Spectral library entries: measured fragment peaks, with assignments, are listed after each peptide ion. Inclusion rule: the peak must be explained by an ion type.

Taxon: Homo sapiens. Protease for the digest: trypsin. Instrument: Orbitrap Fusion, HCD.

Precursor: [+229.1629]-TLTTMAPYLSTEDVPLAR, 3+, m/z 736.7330
mz 104.053 intensity 103 [imm M]
mz 136.076 intensity 50 [imm Y]
mz 175.119 intensity 92 [y1]
mz 183.149 intensity 42 [internal PL-CO]
mz 211.144 intensity 34 [internal PL]
mz 230.170 intensity 50 [cleaved tag]
mz 233.128 intensity 286 [internal PY-CO]
mz 246.156 intensity 24 [y2]
mz 261.123 intensity 229 [internal PY]
mz 282.181 intensity 22 [internal PLA]
mz 331.217 intensity 31 [b1]
mz 346.125 intensity 29 [internal TED]
mz 374.207 intensity 71 [internal PYL]
mz 439.266 intensity 90 [y4-NH3]
mz 444.302 intensity 43 [b2]
mz 456.293 intensity 336 [y4]
mz 545.350 intensity 75 [b3]
mz 555.361 intensity 391 [y5]
mz 628.387 intensity 146 [b4-H2O]
mz 646.398 intensity 407 [b4]
mz 670.389 intensity 214 [y6]
mz 749.443 intensity 83 [a5]
mz 759.428 intensity 76 [b5-H2O]
mz 777.438 intensity 507 [b5]
mz 799.432 intensity 197 [y7]
mz 820.484 intensity 66 [a6]
mz 830.463 intensity 30 [b6-H2O]
mz 848.476 intensity 1000 [b6]
mz 900.479 intensity 216 [y8]
mz 945.522 intensity 24 [b7]
mz 969.501 intensity 35 [y9-H2O]
mz 987.511 intensity 587 [y9]
mz 1080.597 intensity 48 [a8]
mz 1082.585 intensity 26 [y10-H2O]
mz 1100.595 intensity 193 [y10]
mz 1108.591 intensity 197 [b8]
mz 1221.674 intensity 26 [b9]
mz 1222.673 intensity 28 [b9 isotope]
mz 1263.660 intensity 77 [y11]
mz 1360.712 intensity 101 [y12]
Match confidence: 0.99

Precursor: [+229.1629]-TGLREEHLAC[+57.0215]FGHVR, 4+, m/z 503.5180
mz 110.071 intensity 1000 [imm H]
mz 120.081 intensity 146 [imm F]
mz 133.043 intensity 117 [imm C(cam)]
mz 175.119 intensity 507 [y1]
mz 230.170 intensity 547 [cleaved tag]
mz 274.187 intensity 76 [y2]
mz 351.528 intensity 89 [b7+++]
mz 389.223 intensity 91 [b8+++]
mz 411.246 intensity 96 [y3]
mz 458.257 intensity 245 [b6++]
mz 468.267 intensity 249 [y4]
mz 473.327 intensity 75 [a3]
mz 526.788 intensity 744 [b7++]
mz 583.329 intensity 169 [b8++]
mz 615.337 intensity 247 [y5]
mz 618.852 intensity 205 [b9++]
mz 775.368 intensity 280 [y6]
mz 846.405 intensity 169 [y7]
Match confidence: 0.99